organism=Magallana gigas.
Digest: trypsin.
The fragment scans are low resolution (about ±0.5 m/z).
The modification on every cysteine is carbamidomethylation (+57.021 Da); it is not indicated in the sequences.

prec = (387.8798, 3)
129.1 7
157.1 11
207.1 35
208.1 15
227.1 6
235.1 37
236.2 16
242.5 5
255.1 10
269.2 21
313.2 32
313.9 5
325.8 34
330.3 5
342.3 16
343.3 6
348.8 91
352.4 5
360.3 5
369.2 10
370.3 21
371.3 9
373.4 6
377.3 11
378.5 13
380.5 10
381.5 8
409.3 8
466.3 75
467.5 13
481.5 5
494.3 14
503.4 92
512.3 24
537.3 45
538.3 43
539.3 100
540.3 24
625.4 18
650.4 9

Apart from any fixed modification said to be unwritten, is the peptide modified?
Negative.

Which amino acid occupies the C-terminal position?
K, that is, lysine.

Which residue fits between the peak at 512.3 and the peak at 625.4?
With a residue mass of 113.1, leucine or isoleucine (L/I) matches the gap of 113.1.

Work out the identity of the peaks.
mz,ion
157.1,b2
207.1,b6++
269.2,y5++
313.2,b8++
325.8,y6++
348.8,b9++
377.3,b10++
409.3,y3
466.3,y4
467.5,y4 13C
494.3,b7-H2O or y11-H2O++
503.4,y11++
512.3,b7
537.3,y5
625.4,b8
650.4,y6

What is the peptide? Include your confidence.
GVAGAGVLAGFDK
P(correct): 99%

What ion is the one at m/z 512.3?
The m/z 512.3 peak is b7, meaning the first 7 residues (GVAGAGV), charge 1+.

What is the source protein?
ADP/ATP translocase (CGI_10025401, K1R0Y9), residues 279 to 291; number of other genes with the same peptide: 5.

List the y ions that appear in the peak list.
y3, y4, y5, y6 and y11.

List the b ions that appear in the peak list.
b2, b6, b7, b8, b9 and b10.